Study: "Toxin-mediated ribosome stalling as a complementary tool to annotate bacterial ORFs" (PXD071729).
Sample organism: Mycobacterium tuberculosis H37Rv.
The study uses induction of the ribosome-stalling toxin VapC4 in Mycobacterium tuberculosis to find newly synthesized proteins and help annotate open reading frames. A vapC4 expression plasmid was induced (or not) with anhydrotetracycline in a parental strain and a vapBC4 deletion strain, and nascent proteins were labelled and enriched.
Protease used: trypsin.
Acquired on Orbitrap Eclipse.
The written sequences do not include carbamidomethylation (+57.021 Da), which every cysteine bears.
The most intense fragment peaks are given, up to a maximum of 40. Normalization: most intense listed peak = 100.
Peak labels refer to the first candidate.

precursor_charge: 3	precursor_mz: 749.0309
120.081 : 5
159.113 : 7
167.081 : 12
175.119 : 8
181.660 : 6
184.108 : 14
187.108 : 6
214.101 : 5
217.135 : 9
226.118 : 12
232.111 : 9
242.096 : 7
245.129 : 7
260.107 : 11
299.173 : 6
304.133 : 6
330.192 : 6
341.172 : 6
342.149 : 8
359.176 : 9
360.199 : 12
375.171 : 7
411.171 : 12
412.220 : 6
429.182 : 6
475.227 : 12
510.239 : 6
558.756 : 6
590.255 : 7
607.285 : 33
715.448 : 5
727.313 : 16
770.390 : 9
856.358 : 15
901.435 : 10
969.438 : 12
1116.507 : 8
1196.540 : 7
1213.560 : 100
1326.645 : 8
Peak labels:
| m/z | ion |
|---|---|
| 175.12 | y1 |
| 360.20 | y3 |
| 475.23 | y4 |
| 590.26 | y5 |
| 727.31 | y6 |
| 856.36 | y7 |
| 969.44 | y8 |
| 1116.51 | y9 |
| 558.76 | y9^2+ |
| 1213.56 | y10 |
| 607.29 | y10^2+ |
| 1326.65 | y11 |
| 260.11 | b2 |
| 359.18 | b3 |
| 1196.54 | y10-17 |
| 242.10 | b2-18 |
| 342.15 | b3-17 |
| 429.18 | b4-17 |
| 770.39 | b8-18 |
| 901.44 | b9-18 |
| 232.11 | a2 |
| 159.11 | internal VS-28 |
| 187.11 | internal VS |
| 217.14 | internal PF-28 |
| 245.13 | internal PF |
| 304.13 | internal TAM |
| 375.17 | internal ATAM |
| 120.08 | immonium F |
Best match: QMVSVATAMIPFLEHDDANR
Confidence: near certain
PTMs: none; Theoretical neutral mass: 2244.0667 Da; Precursor error: +1.8 ppm; Share of listed intensity explained: 79%; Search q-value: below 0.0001; Organism: Mycobacterium tuberculosis; Observed mass: 2244.071 Da